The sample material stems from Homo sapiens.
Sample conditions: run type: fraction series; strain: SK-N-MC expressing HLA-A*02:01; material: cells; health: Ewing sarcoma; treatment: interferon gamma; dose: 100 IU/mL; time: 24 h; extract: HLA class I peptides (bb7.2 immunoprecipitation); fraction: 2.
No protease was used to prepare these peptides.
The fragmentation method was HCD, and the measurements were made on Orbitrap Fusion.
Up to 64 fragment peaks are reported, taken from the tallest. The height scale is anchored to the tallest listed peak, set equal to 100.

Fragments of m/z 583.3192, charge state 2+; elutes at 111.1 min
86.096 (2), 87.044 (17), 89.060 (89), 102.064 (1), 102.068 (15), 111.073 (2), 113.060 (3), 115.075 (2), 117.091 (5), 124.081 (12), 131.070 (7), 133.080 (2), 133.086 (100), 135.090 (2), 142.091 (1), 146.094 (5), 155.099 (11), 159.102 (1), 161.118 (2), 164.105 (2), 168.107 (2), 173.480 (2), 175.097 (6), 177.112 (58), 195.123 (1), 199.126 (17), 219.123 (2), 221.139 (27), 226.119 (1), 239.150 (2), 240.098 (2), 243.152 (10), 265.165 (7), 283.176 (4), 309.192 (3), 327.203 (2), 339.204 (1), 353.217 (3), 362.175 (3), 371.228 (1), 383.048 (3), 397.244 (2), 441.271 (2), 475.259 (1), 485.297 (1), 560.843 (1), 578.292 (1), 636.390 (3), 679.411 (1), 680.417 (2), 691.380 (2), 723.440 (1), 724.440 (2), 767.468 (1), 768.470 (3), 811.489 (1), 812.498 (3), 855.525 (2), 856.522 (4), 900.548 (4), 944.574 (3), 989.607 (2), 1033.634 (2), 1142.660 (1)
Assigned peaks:
- y3, 362.175
- y4, 475.259
- b2, 240.098
- b6, 578.292
- b7, 691.380
- imm. L/I, 86.096
Call: [-17.0265]-QQLPAGILPM[+15.9949]V
Estimated probability: 90%
Also possible: -
Mods: cyclisation to pyroglutamate on the N-terminus and oxidation on M10
Elemental formula: C53H88N12O15S
Error: +2.2 ppm
Backbone bonds with an ion: 4 of 10
Taxon: Homo sapiens
Stretches of unproven order: Q1-Q2, L3-G6, P9-V11